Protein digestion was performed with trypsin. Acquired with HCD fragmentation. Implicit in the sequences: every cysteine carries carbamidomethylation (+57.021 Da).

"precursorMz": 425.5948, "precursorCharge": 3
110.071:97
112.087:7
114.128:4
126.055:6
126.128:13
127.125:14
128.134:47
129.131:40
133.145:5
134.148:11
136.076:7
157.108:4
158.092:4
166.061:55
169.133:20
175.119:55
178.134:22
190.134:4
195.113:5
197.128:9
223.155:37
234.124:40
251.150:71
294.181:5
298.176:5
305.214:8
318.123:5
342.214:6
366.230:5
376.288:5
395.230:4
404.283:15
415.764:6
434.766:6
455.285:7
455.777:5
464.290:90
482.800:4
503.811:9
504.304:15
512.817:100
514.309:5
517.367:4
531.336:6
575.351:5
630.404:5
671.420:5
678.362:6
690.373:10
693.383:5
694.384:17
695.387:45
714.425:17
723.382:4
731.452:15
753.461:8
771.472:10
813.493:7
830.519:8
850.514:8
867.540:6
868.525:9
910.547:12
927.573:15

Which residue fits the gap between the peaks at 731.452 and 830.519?
Here the gap is 99.067, a match for valine (V) with its residue mass of 99.068.

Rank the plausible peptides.
LHPPVTVISRR
ID confidence: very strong
Other candidates: nothing close

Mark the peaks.
512.817 → y9^2
110.071 → imm. H
464.290 → y8^2
251.150 → b2
175.119 → y1
223.155 → a2
169.133 → internal PV-CO
714.425 → y6-NH3
731.452 → y6
504.304 → y9-NH3^2
927.573 → y8
910.547 → y8-NH3
197.128 → internal PV
503.811 → y9-H2O^2
830.519 → y7
813.493 → y7-NH3
112.087 → imm. R-NH3
455.285 → y8-H2O^2
415.764 → y7^2
531.336 → y4
342.214 → y9^3
195.113 → internal PP
298.176 → internal PVT
366.230 → y6^2
514.309 → y4-NH3
455.777 → y8-NH3^2
630.404 → y5
294.181 → internal PPV
158.092 → y1-NH3
395.230 → internal PPVT
157.108 → y1-H2O